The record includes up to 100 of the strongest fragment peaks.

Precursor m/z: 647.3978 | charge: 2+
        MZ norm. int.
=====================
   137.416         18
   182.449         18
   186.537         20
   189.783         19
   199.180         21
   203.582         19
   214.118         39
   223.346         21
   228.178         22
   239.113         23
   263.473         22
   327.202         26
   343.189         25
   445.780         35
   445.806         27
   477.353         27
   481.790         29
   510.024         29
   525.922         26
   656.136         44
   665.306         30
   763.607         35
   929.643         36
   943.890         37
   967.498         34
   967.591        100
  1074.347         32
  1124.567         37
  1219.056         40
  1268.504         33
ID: NVLPNIIVNGIK (uncertain)
Observed mass: 1292.781 Da
Annotation: 967.591 [y9+], 214.118 [b2+], 327.202 [b3+]

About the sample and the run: The sample was obtained from Arabidopsis thaliana. Sample details: strain: Col-0; extract: anti-YFP co-immunoprecipitate. Protein cleavage by trypsin. These spectra were measured on Q Exactive. These are deconvoluted peaks, so an ion of higher charge, the precursor included, can appear at its 1+ m/z.